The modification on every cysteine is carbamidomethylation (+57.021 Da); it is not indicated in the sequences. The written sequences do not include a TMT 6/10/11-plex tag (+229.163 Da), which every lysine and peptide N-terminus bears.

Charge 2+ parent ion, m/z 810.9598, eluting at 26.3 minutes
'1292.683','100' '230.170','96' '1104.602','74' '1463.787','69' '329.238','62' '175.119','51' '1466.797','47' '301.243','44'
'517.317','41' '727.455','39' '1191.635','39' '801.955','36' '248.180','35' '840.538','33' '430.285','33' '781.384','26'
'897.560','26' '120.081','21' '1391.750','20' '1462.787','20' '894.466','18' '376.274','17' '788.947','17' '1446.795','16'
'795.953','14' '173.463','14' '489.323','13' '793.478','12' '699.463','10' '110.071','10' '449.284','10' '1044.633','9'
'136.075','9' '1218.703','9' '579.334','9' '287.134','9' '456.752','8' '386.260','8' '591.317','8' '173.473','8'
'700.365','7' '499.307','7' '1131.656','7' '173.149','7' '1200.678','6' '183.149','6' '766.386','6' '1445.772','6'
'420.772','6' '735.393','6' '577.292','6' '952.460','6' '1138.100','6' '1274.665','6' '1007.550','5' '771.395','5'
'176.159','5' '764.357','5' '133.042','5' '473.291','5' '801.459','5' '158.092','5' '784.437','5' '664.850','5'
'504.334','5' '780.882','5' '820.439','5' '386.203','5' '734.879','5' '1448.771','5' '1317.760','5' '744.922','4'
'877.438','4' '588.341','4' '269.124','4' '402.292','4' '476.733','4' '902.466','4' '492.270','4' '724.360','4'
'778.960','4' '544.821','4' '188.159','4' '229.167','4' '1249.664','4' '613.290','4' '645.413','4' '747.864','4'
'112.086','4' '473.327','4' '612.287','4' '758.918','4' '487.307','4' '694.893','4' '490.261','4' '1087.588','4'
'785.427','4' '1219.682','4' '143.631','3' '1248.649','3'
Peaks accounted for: immonium R-NH3 = 112.09; immonium F = 120.08; y1-NH3+ = 158.09; y1+ = 175.12; tag ion = 230.17; y2-NH3+ = 287.13; a1+ = 301.24; b1+ = 329.24; y3-NH3+ = 386.20; a2+ = 402.29; b2+ = 430.29; a3+ = 489.32; y4+ = 490.26; b3-H2O+ = 499.31; b3+ = 517.32; y5+ = 577.29; a5+ = 699.46; y6+ = 724.36; b5+ = 727.46; y7-NH3+ = 764.36; y7+ = 781.38; prec-H2O++ = 801.96; b6+ = 840.54; y8-NH3+ = 877.44; y8+ = 894.47; b7+ = 897.56; y9+ = 1007.55; b8+ = 1044.63; y10+ = 1104.60; b9+ = 1131.66; y11+ = 1191.64; b10-H2O+ = 1200.68; y12-H2O+ = 1274.67; y12+ = 1292.68; b11+ = 1317.76; b12+ = 1446.80
Peptide matches: {"VTSPIIGFSSVER": "99%"}
Chemical formula: C70[13C]4H122N17[15N]O22 | Monoisotopic mass: 1619.9086 Da | Explained intensity: 61% | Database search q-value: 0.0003 | Protein match: Putative aryl-alcohol protein (CTHT_0046570, G0S9N9) | Species: Chaetomium thermophilum | Measured neutral mass: 1619.905 Da | Order not fixed by the main ion series: S10-V11

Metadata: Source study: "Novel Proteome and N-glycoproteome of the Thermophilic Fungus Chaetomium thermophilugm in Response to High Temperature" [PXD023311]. Sample species: Thermochaetoides thermophila. Recorded for this sample: strain: CGMCC 3.17990; material: mycelium; medium: CCM medium; time: 3 days growth; temperature: 30, 50 and 55 °C mixed in one TMT set; fraction: 17. Protease for the digest: trypsin. MS2 spectra: HCD, acquired on Q Exactive Plus.